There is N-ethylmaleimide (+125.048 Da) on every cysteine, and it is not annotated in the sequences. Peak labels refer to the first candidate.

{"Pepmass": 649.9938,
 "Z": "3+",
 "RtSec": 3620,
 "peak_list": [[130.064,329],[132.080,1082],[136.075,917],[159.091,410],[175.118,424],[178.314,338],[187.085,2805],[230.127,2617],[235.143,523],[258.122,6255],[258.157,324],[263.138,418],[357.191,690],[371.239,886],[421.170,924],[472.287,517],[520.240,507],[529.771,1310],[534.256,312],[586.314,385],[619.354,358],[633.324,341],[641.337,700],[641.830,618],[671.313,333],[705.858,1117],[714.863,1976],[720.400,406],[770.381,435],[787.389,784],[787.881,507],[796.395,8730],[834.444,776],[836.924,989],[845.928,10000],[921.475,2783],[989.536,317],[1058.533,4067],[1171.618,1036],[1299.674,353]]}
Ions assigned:
136.075 immonium Y
159.091 immonium W
175.118 y1
230.127 a2
235.143 int. VY-CO
258.122 b2
263.138 int. VY
357.191 b3
371.239 y3
421.170 int. YEQ
472.287 y4
520.240 int. VYEQ
529.771 y9++
534.256 int. YEQI
586.314 y10++
619.354 y5
641.337 y11-H2O++
641.830 y11-NH3++
705.858 y12-H2O++
714.863 y12++
720.400 y6
787.389 y13-H2O++
787.881 y13-NH3++
796.395 y13++
834.444 y7
836.924 y14-H2O++
845.928 y14++
921.475 y8
1058.533 y9
1171.618 y10
1299.674 y11
Best candidate: AWVYEQIHSNTFTPVR (confidence 99%)
Monoisotopic mass: 1946.9639 Da; Intensity explained: 89%; Backbone bonds with an ion: 13 of 15; Protein: Uncharacterized protein (FGENESH: predicted gene_14.26, A0A0K3CQ61); Protein positions: 119-134; Taxon: Rhodotorula toruloides; Precursor neutral mass: 1946.960 Da

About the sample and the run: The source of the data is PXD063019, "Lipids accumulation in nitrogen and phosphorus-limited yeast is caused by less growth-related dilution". Species listed for the study: Yarrowia lipolytica and Rhodotorula toruloides. Recorded for this sample: strain: IFO0880; material: cells; method: label-free data-dependent acquisition, Orbitrap Fusion Lumos. The sample was digested using trypsin. The fragmentation method was HCD.